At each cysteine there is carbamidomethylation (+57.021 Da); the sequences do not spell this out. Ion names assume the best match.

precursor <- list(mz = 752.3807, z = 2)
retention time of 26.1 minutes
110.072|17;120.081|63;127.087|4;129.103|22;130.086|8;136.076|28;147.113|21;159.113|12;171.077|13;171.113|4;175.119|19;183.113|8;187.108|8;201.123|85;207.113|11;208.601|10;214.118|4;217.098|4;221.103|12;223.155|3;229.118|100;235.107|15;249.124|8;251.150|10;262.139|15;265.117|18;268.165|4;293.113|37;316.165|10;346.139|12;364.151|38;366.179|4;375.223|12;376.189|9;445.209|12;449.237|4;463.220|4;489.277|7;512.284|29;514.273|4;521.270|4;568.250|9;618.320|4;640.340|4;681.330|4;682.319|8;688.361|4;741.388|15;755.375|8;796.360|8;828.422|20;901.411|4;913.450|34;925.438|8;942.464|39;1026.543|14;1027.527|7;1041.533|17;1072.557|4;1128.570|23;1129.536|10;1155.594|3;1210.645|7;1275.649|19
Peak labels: {"110.072": "imm. H", "120.081": "imm. F", "129.103": "y1-H2O", "130.086": "y1-NH3", "147.113": "y1", "159.113": "internal-SV-CO", "187.108": "internal-SV", "201.123": "a2", "207.113": "internal-FS-CO", "214.118": "internal-VN", "217.098": "internal-FS-H2O", "223.155": "internal-HL-CO", "229.118": "b2", "235.107": "internal-FS", "251.150": "internal-HL", "262.139": "y2", "346.139": "internal-EFS-H2O", "364.151": "internal-EFS", "366.179": "internal-HLD", "375.223": "y3", "376.189": "b3", "445.209": "b4-H2O", "463.220": "b4", "512.284": "y4", "521.270": "y9 2+", "640.340": "y5", "741.388": "y6", "828.422": "y7", "925.438": "y8-NH3", "942.464": "y8", "1041.533": "y9", "1128.570": "y10", "1129.536": "b10", "1275.649": "y11"}
Interpretation: VEFSVNSTQHLDK
Conf.: 99%
Alternatives: none
Mods: none | Elemental formula: C65H102N18O23 | Theoretical neutral mass: 1502.7365 Da | Error: +6.9 ppm | Source protein: NIF3-like protein 1 (NIF3L1, A0ABI7ZZB8) | Taxon: Felis catus | Precursor neutral mass: 1502.747 Da | Order taken from the database: V1-E2

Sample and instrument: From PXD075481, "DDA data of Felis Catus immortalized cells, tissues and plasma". Sample: Felis catus. Sample details: material: brain tissue; health: healthy. Proteolytic enzyme: trypsin. Recorded with HCD fragmentation (instrument: Q Exactive HF).